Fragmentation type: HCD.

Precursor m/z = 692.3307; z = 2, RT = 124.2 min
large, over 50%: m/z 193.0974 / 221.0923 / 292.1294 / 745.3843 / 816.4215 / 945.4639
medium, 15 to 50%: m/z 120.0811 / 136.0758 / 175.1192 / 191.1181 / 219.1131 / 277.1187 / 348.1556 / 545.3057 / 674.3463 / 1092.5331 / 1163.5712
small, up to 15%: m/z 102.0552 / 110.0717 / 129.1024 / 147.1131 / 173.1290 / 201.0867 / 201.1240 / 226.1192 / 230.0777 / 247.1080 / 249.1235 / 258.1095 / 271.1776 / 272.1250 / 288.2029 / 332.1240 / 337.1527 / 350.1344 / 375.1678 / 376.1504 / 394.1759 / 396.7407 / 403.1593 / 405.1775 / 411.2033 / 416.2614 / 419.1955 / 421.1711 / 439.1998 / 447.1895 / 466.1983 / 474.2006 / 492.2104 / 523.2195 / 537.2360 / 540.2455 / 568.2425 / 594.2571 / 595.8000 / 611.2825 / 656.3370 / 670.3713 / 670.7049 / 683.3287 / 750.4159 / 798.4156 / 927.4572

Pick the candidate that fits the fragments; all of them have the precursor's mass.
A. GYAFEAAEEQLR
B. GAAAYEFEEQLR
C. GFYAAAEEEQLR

GYAFEAAEEQLR, listed as A. The b and y ions that match come to 14 for A, 6 for B and 7 for C.

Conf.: very strong
Assignments: 102.0552 = imm(E); 120.0811 = imm(F); 136.0758 = imm(Y); 175.1192 = y1; 191.1181 = int. AF-CO; 193.0974 = a2; 201.0867 = int. EA; 219.1131 = int. AF; 221.0923 = b2; 249.1235 = int. FE-CO; 258.1095 = int. EQ; 271.1776 = y2-NH3; 272.1250 = int. EAA; 277.1187 = int. FE; 288.2029 = y2; 292.1294 = b3; 348.1556 = int. AFE; 411.2033 = a4; 416.2614 = y3; 419.1955 = int. AFEA; 439.1998 = b4; 540.2455 = a5; 545.3057 = y4; 568.2425 = b5; 656.3370 = y5-H2O; 674.3463 = y5; 683.3287 = p-H2O²⁺; 745.3843 = y6; 798.4156 = y7-H2O; 816.4215 = y7; 927.4572 = y8-H2O; 945.4639 = y8; 1092.5331 = y9; 1163.5712 = y10